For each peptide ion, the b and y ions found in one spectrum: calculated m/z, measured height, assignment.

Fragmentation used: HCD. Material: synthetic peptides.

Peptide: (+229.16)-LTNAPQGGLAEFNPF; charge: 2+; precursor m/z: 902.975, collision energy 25
263.139 100 y2
343.254 3 b1
377.182 16 y3
524.250 3 y4
558.345 3 b3
629.382 22 b4
724.330 3 y6
854.493 11 b6
911.515 5 b7
951.457 2 y9
968.536 10 b8
1081.620 20 b9
1152.657 13 b10
1176.568 3 y11
1281.700 12 b11
1428.768 10 b12
1542.811 18 b13

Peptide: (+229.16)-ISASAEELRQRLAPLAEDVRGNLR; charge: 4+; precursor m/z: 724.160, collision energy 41
175.119 16 y1
288.203 2 y2
308.188 2 y5 2+
343.254 8 b1
357.722 100 y6 2+
415.236 6 y7 2+
430.286 4 b2
459.267 10 y4
490.946 1 b11 3+
501.323 3 b3
552.319 1 b13 3+
588.355 4 b4
593.835 2 b9 2+
620.344 3 y11 2+
646.044 2 b16 3+
655.862 1 y12 2+
659.393 4 b5
659.720 3 y17 3+
712.404 2 y13 2+
727.401 7 b18 3+
735.915 1 b11 2+
769.428 1 y20 3+
788.435 6 b6
798.438 2 y21 3+
812.457 2 b20 3+
831.464 2 b21 3+
851.128 1 y23 3+
854.484 1 y15 2+
869.479 1 b22 3+
907.173 3 b23 3+
917.478 5 b7
1030.562 1 b8
1033.084 1 b17 2+
1090.597 4 b18 2+
1246.693 1 b21 2+

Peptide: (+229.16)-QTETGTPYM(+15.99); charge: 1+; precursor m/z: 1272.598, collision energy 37
166.053 11 y1
329.117 16 y2
358.229 86 b1
426.169 20 y3
459.276 45 b2
588.319 94 b3
689.367 58 b4
746.388 100 b5
847.436 88 b6
944.489 5 b7
1107.552 7 b8

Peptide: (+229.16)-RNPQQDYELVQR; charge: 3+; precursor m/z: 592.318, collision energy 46
175.119 76 y1
193.639 27 b1 2+
250.661 11 b2 2+
299.187 9 b3 2+
303.178 11 y2
363.216 8 b4 2+
386.271 13 b1
402.246 12 y3
427.246 6 b5 2+
484.759 100 b6 2+
500.314 8 b2
515.330 27 y4
566.291 17 b7 2+
597.367 11 b3
630.812 36 b8 2+
644.373 17 y5
687.354 4 b9 2+
725.426 5 b4
807.436 31 y6
853.484 2 b5
922.463 13 y7
968.511 10 b6
1050.521 8 y8
1131.574 4 b7
1178.580 2 y9
1260.617 6 b8
1275.633 6 y10

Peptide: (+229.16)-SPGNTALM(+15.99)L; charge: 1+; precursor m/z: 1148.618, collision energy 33
279.137 7 y2
317.202 89 b1
392.221 5 y3
414.255 1 b2
471.276 13 b3
585.319 39 b4
686.367 52 b5
757.404 100 b6
832.423 37 y8
870.488 89 b7
1017.524 14 b8

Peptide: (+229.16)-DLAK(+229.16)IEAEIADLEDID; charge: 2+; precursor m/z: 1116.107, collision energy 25
345.197 5 b1
529.318 2 b3
664.895 6 b8 2+
721.437 11 b9 2+
756.956 11 b10 2+
790.346 2 y7
814.469 40 b11 2+
871.011 23 b12 2+
886.576 2 b4
903.431 1 y8
935.532 37 b13 2+
993.046 100 b14 2+
999.660 3 b5
1032.473 1 y9
1049.588 64 b15 2+
1103.510 1 y10
1128.703 3 b6
1199.740 1 b7
1328.783 3 b8
1345.637 1 y12
1441.867 3 b9
1512.904 2 b10

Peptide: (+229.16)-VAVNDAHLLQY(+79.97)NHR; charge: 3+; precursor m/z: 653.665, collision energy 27
175.119 25 y1
400.276 5 b2
468.759 100 b7 2+
512.242 12 y7 2+
525.301 71 b8 2+
580.772 33 y8 2+
581.843 27 b9 2+
616.290 78 y9 2+
645.872 20 b10 2+
669.250 11 y4
728.414 48 b5
797.309 17 y5
799.451 33 b6
824.408 6 b12 2+
892.938 11 b13 2+
910.393 56 y6
1023.477 21 y7

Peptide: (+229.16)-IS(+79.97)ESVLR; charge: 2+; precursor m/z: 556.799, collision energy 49
175.119 100 y1
288.203 12 y2
343.254 25 b1
387.271 5 y3
474.303 20 y4
603.346 4 y5